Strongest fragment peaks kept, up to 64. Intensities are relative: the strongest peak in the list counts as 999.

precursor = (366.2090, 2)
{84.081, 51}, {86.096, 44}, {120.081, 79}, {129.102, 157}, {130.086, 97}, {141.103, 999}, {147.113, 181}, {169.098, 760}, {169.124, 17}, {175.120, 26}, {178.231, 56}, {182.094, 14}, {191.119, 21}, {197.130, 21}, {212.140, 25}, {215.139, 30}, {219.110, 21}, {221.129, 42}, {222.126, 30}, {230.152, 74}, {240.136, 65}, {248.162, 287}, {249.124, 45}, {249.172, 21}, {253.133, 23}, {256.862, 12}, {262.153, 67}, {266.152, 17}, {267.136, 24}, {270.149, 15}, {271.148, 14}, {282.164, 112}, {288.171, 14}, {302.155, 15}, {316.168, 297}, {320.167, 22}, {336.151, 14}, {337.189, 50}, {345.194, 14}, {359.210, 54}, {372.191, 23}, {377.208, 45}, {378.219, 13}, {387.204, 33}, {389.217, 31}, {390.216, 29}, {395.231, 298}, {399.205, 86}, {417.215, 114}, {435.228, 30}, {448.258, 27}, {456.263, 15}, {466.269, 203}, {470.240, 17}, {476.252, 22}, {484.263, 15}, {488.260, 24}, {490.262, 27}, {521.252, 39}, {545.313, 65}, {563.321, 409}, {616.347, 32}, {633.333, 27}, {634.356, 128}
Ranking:
#1 PAPAFTK (confidence 99%)
Modified residues: none
Theoretical neutral mass: 730.4014 Da
Intensity explained: 82%
Bonds covered: 6 of 6
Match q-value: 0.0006
Fragment annotation:
{84.081, 51} imm K-NH3, {86.096, 44} ?, {120.081, 79} imm F, {129.102, 157} y(1)-H2O, {130.086, 97} y(1)-NH3, {141.103, 999} a(2), {147.113, 181} y(1), {169.098, 760} b(2), {169.124, 17} ?, {175.120, 26} ?, {178.231, 56} ?, {182.094, 14} ?, {191.119, 21} ?, {197.130, 21} ?, {212.140, 25} ?, {215.139, 30} ?, {219.110, 21} ?, {221.129, 42} internal-FT-CO, {222.126, 30} ?, {230.152, 74} y(2)-H2O, {240.136, 65} internal-APA, {248.162, 287} y(2), {249.124, 45} internal-FT, {249.172, 21} ?, {253.133, 23} ?, {256.862, 12} ?, {262.153, 67} ?, {266.152, 17} b(3), {267.136, 24} ?, {270.149, 15} ?, {271.148, 14} ?, {282.164, 112} y(5)²⁺, {288.171, 14} ?, {302.155, 15} ?, {316.168, 297} internal-PAF, {320.167, 22} ?, {336.151, 14} ?, {337.189, 50} b(4), {345.194, 14} ?, {359.210, 54} ?, {372.191, 23} ?, {377.208, 45} ?, {378.219, 13} ?, {387.204, 33} internal-APAF, {389.217, 31} ?, {390.216, 29} ?, {395.231, 298} y(3), {399.205, 86} ?, {417.215, 114} internal-PAFT, {435.228, 30} ?, {448.258, 27} y(4)-H2O, {456.263, 15} a(5), {466.269, 203} y(4), {470.240, 17} ?, {476.252, 22} ?, {484.263, 15} b(5), {488.260, 24} ?, {490.262, 27} ?, {521.252, 39} ?, {545.313, 65} y(5)-H2O, {563.321, 409} y(5), {616.347, 32} y(6)-H2O, {633.333, 27} ?, {634.356, 128} y(6)

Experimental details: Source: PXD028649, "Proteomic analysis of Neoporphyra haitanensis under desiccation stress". The sample is from Pyropia haitanensis. Sample conditions: material: thalli; treatment: hydrated (control). Proteins were subjected to digestion with trypsin. Setup: Orbitrap Fusion Lumos, HCD.